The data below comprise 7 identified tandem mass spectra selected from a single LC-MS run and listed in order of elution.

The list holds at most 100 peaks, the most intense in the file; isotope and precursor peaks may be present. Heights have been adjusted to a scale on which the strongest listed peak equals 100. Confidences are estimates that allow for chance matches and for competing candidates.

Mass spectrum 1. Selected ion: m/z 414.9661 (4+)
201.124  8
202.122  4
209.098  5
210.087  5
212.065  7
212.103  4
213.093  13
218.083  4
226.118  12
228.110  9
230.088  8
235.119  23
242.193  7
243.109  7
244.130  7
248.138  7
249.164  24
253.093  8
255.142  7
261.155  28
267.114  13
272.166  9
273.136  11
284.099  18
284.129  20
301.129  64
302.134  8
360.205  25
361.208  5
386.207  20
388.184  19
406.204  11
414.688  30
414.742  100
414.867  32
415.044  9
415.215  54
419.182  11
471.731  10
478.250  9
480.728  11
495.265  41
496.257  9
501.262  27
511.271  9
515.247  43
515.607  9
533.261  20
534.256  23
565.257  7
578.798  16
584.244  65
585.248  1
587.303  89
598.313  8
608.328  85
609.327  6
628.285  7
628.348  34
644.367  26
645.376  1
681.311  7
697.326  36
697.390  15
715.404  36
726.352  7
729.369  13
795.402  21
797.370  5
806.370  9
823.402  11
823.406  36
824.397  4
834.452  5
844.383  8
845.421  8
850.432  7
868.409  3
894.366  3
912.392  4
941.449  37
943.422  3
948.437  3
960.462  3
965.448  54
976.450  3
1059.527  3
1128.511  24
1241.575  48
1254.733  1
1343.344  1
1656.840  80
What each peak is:
261.155 → y2
726.352 → y6
823.406 → y7
960.462 → y8
480.728 → y8++
1059.527 → y9
578.798 → y10++
386.207 → y10+++
496.257 → y13+++
501.262 → b5
598.313 → b6
697.390 → b7
834.452 → b8
244.130 → y2-NH3
806.370 → y7-NH3
943.422 → y8-NH3
471.731 → y8-H2O++
1656.840 → precursor
Sequences that fit:
1) LGSKDPVHPNDHVNK - 90%
Error: -1.6 ppm

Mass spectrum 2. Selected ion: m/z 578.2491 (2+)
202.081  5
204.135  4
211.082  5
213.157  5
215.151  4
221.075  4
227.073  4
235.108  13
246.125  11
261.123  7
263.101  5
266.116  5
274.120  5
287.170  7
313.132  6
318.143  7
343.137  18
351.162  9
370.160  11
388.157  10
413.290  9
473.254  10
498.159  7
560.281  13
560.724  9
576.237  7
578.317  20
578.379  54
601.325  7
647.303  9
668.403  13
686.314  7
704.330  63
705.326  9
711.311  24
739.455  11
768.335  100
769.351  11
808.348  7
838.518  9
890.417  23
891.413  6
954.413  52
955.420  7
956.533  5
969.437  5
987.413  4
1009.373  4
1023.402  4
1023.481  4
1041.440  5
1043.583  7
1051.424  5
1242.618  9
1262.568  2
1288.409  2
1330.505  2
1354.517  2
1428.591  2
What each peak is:
351.162 → y3
711.311 → y6
768.335 → y7
954.413 → y8
1041.440 → y9
202.081 → b2
388.157 → b3
1009.373 → b9
287.170 → y3-CH4SO
560.281 → y5-CH4SO
704.330 → y7-CH4SO
890.417 → y8-CH4SO
891.413 → y8-CH4SO isotope
955.420 → y8 isotope
Sequences that fit:
1) NSWGSSWGM(ox)K - 99%
Error: +1.9 ppm | Protein's organism: Oncorhynchus mykiss

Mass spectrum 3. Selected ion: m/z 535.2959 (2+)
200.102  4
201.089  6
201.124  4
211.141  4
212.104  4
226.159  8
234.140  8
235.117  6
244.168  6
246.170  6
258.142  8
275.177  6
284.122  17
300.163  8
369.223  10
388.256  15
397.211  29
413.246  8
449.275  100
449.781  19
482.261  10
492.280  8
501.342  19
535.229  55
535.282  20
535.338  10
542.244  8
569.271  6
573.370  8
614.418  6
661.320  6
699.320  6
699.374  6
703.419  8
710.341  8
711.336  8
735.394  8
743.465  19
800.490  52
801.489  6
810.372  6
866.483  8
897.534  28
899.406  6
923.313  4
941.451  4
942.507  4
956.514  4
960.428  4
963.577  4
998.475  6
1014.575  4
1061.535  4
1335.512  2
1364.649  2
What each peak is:
275.177 → y2
388.256 → y3
501.342 → y4
614.418 → y5
743.465 → y6
800.490 → y7
897.534 → y8
449.275 → y8++
258.142 → y2-NH3
397.211 → int(PGEI)
449.781 → y8++ isotope
801.489 → y7 isotope
Sequences that fit:
1) GDPGEIILQK - 99%
Error: -4.0 ppm

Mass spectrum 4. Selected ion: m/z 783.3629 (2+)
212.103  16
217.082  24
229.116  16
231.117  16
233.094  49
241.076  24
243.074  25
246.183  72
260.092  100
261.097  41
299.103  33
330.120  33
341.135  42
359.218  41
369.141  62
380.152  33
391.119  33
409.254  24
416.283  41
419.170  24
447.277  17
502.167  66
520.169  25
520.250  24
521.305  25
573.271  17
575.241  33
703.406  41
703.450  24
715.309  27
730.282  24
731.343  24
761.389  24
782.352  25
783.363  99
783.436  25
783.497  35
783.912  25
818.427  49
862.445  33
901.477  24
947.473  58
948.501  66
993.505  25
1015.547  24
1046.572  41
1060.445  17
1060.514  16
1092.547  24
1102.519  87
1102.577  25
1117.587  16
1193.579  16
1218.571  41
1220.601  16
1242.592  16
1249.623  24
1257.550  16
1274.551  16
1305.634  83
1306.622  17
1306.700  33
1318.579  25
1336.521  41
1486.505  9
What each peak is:
246.183 → y2
416.283 → y4
703.406 → y7
818.427 → y8
947.473 → y9
1046.572 → y10
1305.634 → y13
520.169 → b5
243.074 → b2-H2O
502.167 → b5-H2O
730.282 → b7-H2O
233.094 → a2
783.363 → precursor++
Sequences that fit:
1) EMSGDVEDGMVAVVK - 90%
Error: -0.0 ppm

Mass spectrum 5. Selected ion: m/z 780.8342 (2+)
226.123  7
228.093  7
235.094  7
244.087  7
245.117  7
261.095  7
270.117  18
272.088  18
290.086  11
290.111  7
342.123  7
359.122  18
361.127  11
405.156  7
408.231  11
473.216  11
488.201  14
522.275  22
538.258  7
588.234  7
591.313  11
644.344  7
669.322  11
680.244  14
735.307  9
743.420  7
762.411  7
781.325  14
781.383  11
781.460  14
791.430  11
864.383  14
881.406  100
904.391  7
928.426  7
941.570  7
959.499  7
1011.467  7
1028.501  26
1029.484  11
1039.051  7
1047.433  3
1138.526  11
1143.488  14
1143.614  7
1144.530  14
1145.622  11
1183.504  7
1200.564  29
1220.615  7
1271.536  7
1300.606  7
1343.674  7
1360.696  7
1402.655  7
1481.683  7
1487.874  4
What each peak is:
408.231 → y3
522.275 → y4
881.406 → y7
1028.501 → y8
1143.488 → y9
680.244 → b7
864.383 → y7-NH3
1011.467 → y8-NH3
1183.504 → y10-NH3
272.088 → b3-H2O
359.122 → int(DAGD)
735.307 → int(PDFNNF)
Sequences that fit:
1) SSDAGDFPDFNNFK - 90%
Error: +0.6 ppm

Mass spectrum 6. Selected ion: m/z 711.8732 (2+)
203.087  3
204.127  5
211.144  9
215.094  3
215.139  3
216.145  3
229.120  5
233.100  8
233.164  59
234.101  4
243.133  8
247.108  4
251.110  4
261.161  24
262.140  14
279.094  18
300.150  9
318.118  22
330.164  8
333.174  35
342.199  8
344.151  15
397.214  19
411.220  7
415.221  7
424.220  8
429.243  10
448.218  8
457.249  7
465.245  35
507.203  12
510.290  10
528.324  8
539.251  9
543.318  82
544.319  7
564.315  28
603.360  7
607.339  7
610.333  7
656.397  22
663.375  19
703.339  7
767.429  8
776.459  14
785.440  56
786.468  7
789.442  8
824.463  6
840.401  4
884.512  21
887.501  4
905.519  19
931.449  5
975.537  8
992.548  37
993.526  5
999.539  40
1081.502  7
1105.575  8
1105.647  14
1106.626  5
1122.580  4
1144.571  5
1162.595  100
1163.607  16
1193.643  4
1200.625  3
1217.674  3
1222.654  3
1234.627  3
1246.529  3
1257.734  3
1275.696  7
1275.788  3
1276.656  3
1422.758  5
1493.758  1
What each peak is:
262.140 → y2
333.174 → y3
543.318 → y5
656.397 → y6
785.440 → y7
884.512 → y8
999.539 → y9
1162.595 → y10
1275.696 → y11
261.161 → b2
424.220 → b3
539.251 → b4
1276.656 → b11
429.243 → y4-NH3
767.429 → y7-H2O
1144.571 → y10-H2O
233.164 → a2
1422.758 → precursor
211.144 → int(LP)
215.139 → int(EL-CO)
229.120 → int(VE)
243.133 → int(EL)
544.319 → y5 isotope
1163.607 → y10 isotope
Sequences that fit:
1) FLYDVELPIADK - 90%
Error: -8.7 ppm

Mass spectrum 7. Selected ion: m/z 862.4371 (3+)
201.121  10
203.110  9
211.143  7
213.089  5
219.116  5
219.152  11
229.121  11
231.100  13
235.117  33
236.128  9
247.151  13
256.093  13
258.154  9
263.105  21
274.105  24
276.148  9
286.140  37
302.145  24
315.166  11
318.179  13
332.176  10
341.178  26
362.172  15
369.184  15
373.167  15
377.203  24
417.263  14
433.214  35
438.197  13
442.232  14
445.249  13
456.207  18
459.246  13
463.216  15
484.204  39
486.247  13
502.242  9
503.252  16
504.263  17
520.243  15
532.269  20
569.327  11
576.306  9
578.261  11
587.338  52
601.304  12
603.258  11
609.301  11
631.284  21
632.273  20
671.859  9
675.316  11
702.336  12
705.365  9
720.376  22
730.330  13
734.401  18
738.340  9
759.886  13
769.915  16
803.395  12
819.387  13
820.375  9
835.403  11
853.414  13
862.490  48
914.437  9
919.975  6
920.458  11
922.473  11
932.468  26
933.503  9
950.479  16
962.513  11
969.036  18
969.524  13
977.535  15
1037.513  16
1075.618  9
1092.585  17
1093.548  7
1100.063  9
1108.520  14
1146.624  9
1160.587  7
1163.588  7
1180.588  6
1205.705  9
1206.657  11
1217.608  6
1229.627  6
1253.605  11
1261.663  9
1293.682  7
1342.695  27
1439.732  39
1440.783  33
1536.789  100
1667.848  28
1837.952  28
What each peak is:
377.203 → y3
587.338 → y5
734.401 → y6
977.535 → y8
1342.695 → y11
671.859 → y11++
1439.732 → y12
720.376 → y12++
1536.789 → y13
1667.848 → y14
1837.952 → y16
1100.063 → y19++
274.105 → b3
819.387 → b8
569.327 → y5-H2O
759.886 → y13-H2O++
256.093 → b3-H2O
484.204 → b5-H2O
631.284 → b6-H2O
730.330 → b7-H2O
853.414 → b16-H2O++
286.140 → int(GLD)
318.179 → int(FVA)
362.172 → int(DFV)
Sequences that fit:
1) ESGLDFVAVMPPHIDDKFPLTEK - 99%
Error: +0.4 ppm | Protein's organism: Oncorhynchus mykiss

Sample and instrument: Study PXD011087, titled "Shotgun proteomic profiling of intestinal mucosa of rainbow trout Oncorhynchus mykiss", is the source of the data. Sample origin: Oncorhynchus mykiss. Protein cleavage by trypsin. Data acquired on TripleTOF 5600.